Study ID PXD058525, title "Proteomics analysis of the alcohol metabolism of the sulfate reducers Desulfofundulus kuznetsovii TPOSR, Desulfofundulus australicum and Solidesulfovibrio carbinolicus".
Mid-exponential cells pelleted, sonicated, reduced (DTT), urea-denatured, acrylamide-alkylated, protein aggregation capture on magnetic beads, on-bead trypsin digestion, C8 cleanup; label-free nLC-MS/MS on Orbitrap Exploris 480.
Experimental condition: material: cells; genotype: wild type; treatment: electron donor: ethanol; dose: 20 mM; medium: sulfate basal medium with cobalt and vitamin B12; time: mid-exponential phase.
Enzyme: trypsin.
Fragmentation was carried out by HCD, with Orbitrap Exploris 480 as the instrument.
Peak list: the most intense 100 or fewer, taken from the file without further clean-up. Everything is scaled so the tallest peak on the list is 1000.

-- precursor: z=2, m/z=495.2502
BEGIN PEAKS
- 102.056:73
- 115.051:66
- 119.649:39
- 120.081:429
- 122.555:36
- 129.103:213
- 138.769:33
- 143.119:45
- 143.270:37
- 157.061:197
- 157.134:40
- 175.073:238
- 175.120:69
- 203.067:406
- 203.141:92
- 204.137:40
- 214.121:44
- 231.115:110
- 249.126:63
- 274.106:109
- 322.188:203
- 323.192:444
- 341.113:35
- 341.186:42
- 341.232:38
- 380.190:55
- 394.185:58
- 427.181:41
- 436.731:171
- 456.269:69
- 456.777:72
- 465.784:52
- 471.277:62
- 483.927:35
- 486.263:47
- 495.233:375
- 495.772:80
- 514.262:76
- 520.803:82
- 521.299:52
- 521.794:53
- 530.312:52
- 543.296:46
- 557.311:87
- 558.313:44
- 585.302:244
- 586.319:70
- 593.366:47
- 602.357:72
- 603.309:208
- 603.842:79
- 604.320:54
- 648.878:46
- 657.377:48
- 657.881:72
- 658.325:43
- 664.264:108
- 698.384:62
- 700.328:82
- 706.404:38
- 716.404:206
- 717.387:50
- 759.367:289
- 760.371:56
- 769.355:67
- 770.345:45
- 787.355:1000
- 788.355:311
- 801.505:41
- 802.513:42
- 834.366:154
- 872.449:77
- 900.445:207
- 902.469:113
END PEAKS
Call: SDAIRDELA, probability 99%
Mods: none
Theoretical neutral mass: 988.4825 Da
Mass error: +3.3 ppm
Backbone bonds with an ion: 8 of 8
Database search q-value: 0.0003
Observed mass: 988.486 Da
Specificity: one end was not made by the enzyme
Identified fragments: imm. E at 102.056 | a2 at 175.073 | b2 at 203.067 | y2 at 203.141 | b3 at 274.106 | internal-AIR at 341.232 | b7^2+ at 394.185 | b5 at 543.296 | y5-18 at 585.302 | y5 at 603.309 | b6 at 658.325 | y6-18 at 698.384 | y6 at 716.404 | a7 at 759.367 | a7 13C at 760.371 | b7-18 at 769.355 | b7-17 at 770.345 | b7 at 787.355 | b7 13C at 788.355 | a8 at 872.449 | b8 at 900.445 | y8 at 902.469